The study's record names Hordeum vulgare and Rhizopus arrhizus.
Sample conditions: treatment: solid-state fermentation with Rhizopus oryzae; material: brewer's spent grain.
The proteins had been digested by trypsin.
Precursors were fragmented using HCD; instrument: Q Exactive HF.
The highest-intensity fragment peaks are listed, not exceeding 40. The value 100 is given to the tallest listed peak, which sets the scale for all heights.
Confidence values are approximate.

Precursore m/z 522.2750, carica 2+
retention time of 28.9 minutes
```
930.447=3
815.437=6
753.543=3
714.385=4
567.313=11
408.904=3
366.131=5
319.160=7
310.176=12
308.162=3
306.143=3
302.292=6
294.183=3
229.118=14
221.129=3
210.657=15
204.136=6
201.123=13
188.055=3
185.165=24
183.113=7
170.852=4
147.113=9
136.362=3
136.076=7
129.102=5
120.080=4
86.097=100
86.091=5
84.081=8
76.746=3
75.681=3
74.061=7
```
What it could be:
1. LDTFSAVYK: very strong
PTMs: none
Calculated monoisotopic mass: 1042.5335 Da
Precursor mass error: +1.9 ppm
Cleavages seen: 6 of 8
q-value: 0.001
Order not shown by the fragments: S5-V7
Ion assignments:
```
930.447=3 <y8>
815.437=6 <y7>
753.543=3 <?>
714.385=4 <y6>
567.313=11 <y5>
408.904=3 <?>
366.131=5 <?>
319.160=7 <?>
310.176=12 <y2>
308.162=3 <?>
306.143=3 <internal FSA>
302.292=6 <?>
294.183=3 <?>
229.118=14 <b2>
221.129=3 <?>
210.657=15 <?>
204.136=6 <?>
201.123=13 <a2>
188.055=3 <?>
185.165=24 <?>
183.113=7 <?>
170.852=4 <?>
147.113=9 <y1>
136.362=3 <?>
136.076=7 <Y immonium>
129.102=5 <y1-H2O>
120.080=4 <F immonium>
86.097=100 <L/I immonium>
86.091=5 <?>
84.081=8 <K-NH3 immonium>
76.746=3 <?>
75.681=3 <?>
74.061=7 <T immonium>
```